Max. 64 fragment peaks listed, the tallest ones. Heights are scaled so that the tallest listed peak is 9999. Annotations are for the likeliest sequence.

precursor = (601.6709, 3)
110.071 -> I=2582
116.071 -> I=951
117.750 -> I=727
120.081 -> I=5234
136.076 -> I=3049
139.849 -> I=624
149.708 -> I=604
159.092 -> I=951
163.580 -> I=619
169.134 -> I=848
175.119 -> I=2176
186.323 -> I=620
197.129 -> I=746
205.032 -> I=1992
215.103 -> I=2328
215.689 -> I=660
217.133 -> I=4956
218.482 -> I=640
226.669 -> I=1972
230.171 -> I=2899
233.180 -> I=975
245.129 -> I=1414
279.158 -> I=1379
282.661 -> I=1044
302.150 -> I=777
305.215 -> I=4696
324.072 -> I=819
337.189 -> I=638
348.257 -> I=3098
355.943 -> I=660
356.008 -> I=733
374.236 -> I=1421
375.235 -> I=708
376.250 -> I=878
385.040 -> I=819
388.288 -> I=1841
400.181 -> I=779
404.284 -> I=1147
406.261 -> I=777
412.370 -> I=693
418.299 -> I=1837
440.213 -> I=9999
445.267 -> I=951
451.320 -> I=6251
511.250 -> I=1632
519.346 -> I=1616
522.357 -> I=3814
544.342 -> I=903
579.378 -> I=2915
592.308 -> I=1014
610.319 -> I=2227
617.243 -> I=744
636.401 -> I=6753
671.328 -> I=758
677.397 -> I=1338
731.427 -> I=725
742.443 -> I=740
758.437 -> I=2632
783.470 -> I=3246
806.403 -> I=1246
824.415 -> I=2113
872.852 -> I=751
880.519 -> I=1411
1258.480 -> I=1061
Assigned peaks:
y1 +K(tmtpro)	451.320
y2 +A	522.357
y3 +G	579.378
y4 +G	636.401
y5 +F	783.470
y6 +P	880.519
b1 +(tmtpro)-C(diox)	440.213
b2 +A	511.250
b3 +V	610.319
b5 +VD	824.415
b3-18	592.308
b5-18	806.403
int(VP-28)	169.134
int(VP)	197.129
int(VD)	215.103
int(PF-28)	217.133
int(PF)	245.129
int(PFG)	302.150
imm(F)	120.081
cleaved tag	305.215
Candidate: (tmtpro)-C(diox)AVVDVPFGGAK(tmtpro) (90%)
PTMs: a TMTpro tag on the N-terminus, dioxidation on C1 and a TMTpro tag on K12
Calculated monoisotopic mass: 1801.9894 Da
Share of listed intensity explained: 54%
Cleavages seen: 10 of 11
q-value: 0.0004
Measured neutral mass: 1801.991 Da
Residues the ladder does not order: V4-D5

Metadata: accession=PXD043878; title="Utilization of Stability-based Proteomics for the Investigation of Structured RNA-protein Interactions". The sample originates from Homo sapiens. Conditions of this sample: strain: LNCaP; material: nuclear lysate. The proteins were cleaved with trypsin. Acquisition: HCD on Orbitrap Exploris 480.